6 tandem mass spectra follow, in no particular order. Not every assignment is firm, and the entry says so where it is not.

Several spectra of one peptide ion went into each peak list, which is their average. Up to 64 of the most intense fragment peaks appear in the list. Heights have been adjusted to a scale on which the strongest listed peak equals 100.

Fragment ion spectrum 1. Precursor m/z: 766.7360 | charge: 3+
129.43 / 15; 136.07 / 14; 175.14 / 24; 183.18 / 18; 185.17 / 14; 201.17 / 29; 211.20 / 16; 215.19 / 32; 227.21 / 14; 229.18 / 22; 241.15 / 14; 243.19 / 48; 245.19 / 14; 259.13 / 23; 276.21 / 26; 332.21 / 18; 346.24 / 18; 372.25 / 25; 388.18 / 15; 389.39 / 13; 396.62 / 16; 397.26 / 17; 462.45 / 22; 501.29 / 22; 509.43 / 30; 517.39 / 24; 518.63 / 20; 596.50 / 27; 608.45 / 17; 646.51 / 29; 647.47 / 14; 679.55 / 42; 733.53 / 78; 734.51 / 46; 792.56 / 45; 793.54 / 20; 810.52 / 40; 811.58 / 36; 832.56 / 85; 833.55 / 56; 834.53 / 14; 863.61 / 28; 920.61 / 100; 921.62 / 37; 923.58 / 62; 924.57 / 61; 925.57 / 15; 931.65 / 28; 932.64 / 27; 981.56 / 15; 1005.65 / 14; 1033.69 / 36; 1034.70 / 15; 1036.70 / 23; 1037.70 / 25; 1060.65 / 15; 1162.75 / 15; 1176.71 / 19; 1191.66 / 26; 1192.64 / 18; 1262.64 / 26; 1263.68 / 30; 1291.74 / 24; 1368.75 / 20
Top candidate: HLGSLGSSALLSDEVVSEQLTR - 0.99
Molecular formula: C97H164N28O36; Calculated mass: 2297.1863 Da; Intensity explained: 38%; Bond coverage: 12 of 21
Fragment annotation:
175.14	y1
276.21	y2
389.39	y3
517.39	y4
646.51	y5
733.53	y6
832.56	y7
931.65	y8
1060.65	y9
1262.64	y11
810.52	b9
923.58	b10
462.45	b10²⁺
1036.70	b11
792.56	b9-H2O
647.47	y5 iso1
734.51	y6 iso1
793.54	b9-H2O iso1
833.55	y7 iso1

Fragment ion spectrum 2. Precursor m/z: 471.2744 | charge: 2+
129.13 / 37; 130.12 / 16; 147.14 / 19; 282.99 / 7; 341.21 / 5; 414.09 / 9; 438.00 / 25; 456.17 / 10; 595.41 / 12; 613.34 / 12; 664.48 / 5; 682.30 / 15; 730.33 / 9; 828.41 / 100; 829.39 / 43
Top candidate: ISSSVIAHK - 0.90
Molecular formula: C41H72N12O13; Calculated mass: 940.5342 Da; Intensity explained: 65%; Bond coverage: 2 of 8
Fragment annotation:
147.14	y1
828.41	y8
129.13	y1-H2O
456.17	b5-H2O
829.39	y8 iso1

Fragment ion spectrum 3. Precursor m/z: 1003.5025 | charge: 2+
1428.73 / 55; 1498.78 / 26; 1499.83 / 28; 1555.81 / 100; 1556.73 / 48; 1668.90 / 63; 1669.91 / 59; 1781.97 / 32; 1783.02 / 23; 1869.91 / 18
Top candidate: HSIIGASGEFSDFQEILR - 0.60 / something unlisted - 0.40
Fragment annotation:
1498.78	y13
1555.81	y14
1668.90	y15
1781.97	y16
1499.83	y13 iso1
1556.73	y14 iso1
1669.91	y15 iso1
1783.02	y16 iso1

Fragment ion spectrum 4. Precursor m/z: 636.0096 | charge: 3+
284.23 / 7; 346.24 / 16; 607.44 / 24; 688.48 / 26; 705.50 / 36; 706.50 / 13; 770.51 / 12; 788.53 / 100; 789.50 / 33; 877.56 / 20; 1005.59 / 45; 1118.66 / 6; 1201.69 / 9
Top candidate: HAIVANVGDQLEVITNGR - 0.90
Molecular formula: C81H136N26O27; Calculated mass: 1905.0068 Da; Intensity explained: 91%; Bond coverage: 5 of 17
Fragment annotation:
346.24	y3
788.53	y7
1201.69	y11
705.50	b7
877.56	b9
1005.59	b10
1118.66	b11
770.51	y7-H2O
688.48	b7-NH3
706.50	b7 iso1
789.50	y7 iso1

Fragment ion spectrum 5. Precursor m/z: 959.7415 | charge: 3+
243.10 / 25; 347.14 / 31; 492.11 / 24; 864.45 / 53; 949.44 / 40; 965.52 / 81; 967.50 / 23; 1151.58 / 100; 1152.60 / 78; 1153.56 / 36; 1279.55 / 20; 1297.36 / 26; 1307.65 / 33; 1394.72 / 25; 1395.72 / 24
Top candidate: KQC[Carbamidomethyl]WC[Carbamidomethyl]GEC[Carbamidomethyl]TSWSGVWTC[Carbamidomethyl]DDLLTK - 0.90
Molecular formula: C122H181N33O40S4; Calculated mass: 2876.2026 Da; Intensity explained: 77%; Bond coverage: 7 of 22
Fragment annotation:
864.45	y7
965.52	y8
1151.58	y9
1307.65	y11
1394.72	y12
949.44	b7
1297.36	b10
1279.55	b10-H2O
1152.60	y9 iso1
1395.72	y12 iso1

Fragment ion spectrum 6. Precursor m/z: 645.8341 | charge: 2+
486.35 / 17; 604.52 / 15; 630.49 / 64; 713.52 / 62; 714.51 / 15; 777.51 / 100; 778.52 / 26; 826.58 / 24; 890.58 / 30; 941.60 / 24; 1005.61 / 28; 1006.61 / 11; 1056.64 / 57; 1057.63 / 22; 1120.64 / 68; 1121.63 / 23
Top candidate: GIDDIM[Oxidation]LDLAAK - 0.90
Molecular formula: C55H95N13O20S; Calculated mass: 1289.6537 Da; Intensity explained: 63%; Bond coverage: 5 of 11
Fragment annotation:
630.49	y6
777.51	y7
890.58	y8
1005.61	y9
1120.64	y10
486.35	a5
778.52	y7 iso1
1006.61	y9 iso1
1121.63	y10 iso1

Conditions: The sample material stems from Zea mays. Acquired with HCD fragmentation. Fragments were measured at unit resolution, so match them within 0.5 m/z.